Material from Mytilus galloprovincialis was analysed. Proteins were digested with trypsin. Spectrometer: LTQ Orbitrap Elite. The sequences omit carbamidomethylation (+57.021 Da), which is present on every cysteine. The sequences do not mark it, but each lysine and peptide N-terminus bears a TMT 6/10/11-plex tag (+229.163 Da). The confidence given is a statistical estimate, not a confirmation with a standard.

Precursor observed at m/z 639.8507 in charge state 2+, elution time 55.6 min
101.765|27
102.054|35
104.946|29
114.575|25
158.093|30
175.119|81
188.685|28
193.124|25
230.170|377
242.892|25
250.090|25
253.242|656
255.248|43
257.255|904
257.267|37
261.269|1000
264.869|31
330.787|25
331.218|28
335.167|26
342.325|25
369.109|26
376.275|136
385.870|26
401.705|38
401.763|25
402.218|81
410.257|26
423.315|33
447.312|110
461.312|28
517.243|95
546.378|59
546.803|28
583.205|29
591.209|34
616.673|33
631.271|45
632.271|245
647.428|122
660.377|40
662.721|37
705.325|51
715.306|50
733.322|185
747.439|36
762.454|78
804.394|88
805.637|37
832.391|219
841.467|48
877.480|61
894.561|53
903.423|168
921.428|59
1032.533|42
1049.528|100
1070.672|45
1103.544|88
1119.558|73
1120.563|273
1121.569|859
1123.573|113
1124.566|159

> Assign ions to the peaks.
- whole tag, 230.170
- y1, 376.275
- b2, 402.218
- y2, 447.312
- b3, 517.243
- y3, 546.378
- b4, 632.271
- y4, 647.428
- a5, 705.325
- b5-H2O, 715.306
- b5, 733.322
- y5, 762.454
- a6, 804.394
- b6, 832.391
- y6, 877.480
- b7, 903.423

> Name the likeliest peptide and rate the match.
- GDDDTVAK - 0.99

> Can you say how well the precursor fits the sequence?
The mass error is 0.0 ppm, as the calculated m/z is 639.8507.

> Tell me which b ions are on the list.
b2, b3, b4, b5, b6 and b7.

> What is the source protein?
Mitochondria-eating protein C-terminal domain-containing protein (MGAL_10B048980, A0A8B6BW48), residues 461 to 468.